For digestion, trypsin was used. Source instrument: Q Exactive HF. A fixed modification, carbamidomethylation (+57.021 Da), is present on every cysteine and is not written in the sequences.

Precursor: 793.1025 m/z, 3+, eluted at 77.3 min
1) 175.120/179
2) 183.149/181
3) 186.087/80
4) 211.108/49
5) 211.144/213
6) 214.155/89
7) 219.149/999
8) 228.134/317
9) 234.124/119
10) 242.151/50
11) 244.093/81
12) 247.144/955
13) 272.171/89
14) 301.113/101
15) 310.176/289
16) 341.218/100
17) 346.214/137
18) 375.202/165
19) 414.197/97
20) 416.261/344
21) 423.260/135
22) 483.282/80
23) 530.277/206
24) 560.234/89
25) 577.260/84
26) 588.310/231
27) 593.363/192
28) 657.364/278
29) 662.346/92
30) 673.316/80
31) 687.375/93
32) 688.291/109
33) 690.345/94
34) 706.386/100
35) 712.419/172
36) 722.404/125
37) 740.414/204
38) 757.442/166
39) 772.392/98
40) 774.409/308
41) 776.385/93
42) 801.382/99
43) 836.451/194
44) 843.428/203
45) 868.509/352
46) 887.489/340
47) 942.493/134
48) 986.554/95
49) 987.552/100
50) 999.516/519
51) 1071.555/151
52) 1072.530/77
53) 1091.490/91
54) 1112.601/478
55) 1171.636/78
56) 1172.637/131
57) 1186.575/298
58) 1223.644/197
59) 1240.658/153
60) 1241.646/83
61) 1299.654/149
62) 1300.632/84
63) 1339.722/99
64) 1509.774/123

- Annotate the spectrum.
  175.120: y1, 272.171: y2, 657.364: y6, 772.392: y7, 843.428: y8, 942.493: y9, 1071.555: y10, 1299.654: y12, 1509.774: y14, 530.277: b4, 740.414: b6, 868.509: b7, 483.282: b8++, 722.404: b6-H2O, 712.419: a6

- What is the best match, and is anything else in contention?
  RELMPLKPLVEEVADSQGLPR (99%)
Likely co-fragmented peptide: NFGKEAEVSEIGQVLSVGDGIAR, 3+, precursor 792.41. Ions: 416.261: y4, 588.310: y6, 687.375: y7, 774.409: y8, 887.489: y9, 1171.636: y12